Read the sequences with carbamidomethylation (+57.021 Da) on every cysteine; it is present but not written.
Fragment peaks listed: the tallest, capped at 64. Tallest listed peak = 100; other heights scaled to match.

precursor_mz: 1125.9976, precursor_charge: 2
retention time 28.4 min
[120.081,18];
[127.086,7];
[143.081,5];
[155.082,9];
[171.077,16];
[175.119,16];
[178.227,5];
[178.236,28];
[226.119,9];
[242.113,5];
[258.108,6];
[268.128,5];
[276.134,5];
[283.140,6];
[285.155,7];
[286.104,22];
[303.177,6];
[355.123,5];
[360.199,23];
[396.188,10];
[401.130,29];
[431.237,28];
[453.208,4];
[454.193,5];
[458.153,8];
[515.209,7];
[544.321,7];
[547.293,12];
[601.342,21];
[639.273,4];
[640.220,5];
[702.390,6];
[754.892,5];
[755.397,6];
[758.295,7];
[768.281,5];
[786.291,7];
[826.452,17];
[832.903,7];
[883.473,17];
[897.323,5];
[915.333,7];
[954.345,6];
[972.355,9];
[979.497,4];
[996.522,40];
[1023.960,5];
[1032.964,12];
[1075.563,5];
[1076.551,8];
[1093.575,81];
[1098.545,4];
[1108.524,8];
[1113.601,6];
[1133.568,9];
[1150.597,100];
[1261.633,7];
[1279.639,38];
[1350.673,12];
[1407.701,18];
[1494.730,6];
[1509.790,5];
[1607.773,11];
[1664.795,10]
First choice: GEP[Oxidation]GDDGP[Oxidation]SGAEGPP[Oxidation]GPQGLAGQR
Certainty: leaning, 70%
Lower-ranked matches: anything else [doubtful, 30%]
Peak assignments: 127.086 int(GP-CO), 143.081 int(P[Oxidation]G-CO), 155.082 int(GP), 171.077 int(P[Oxidation]G), 175.119 y1, 226.119 int(PQ), 258.108 int(GP[Oxidation]S), 268.128 int(GPP[Oxidation]), 283.140 int(GPQ), 286.104 int(P[Oxidation]GD), 303.177 y2, 360.199 y3, 396.188 int(P[Oxidation]GPQ), 401.130 int(P[Oxidation]GDD), 431.237 y4, 453.208 int(P[Oxidation]GPQG), 458.153 int(P[Oxidation]GDDG), 515.209 int(P[Oxidation]SGAEG), 544.321 y5, 601.342 y6, 826.452 y8, 832.903 y18^2+, 883.473 y9, 954.345 b11-H2O, 972.355 b11, 979.497 y10-NH3, 996.522 y10, 1023.960 y22-H2O^2+, 1032.964 y22^2+, 1076.551 y11-NH3, 1093.575 y11, 1133.568 y12-NH3, 1150.597 y12, 1261.633 y13-H2O, 1279.639 y13, 1350.673 y14, 1407.701 y15, 1494.730 y16, 1607.773 y17, 1664.795 y18

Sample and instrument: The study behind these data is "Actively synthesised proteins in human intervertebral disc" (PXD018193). Sample source (organism): Homo sapiens. Sample details: material: nucleus pulposus; clinical group: adolescent idiopathic scoliosis (young, non-degenerated); treatment: ex vivo explant culture with heavy arginine and lysine in hypoxia (1% oxygen); time: 7 days; medium: arginine- and lysine-free alpha-MEM with 10% dialysed FBS, Arg6 and Lys4. The peptides result from digestion with trypsin. The peptide ions were fragmented by HCD; the mass spectrometer was Orbitrap Fusion Lumos.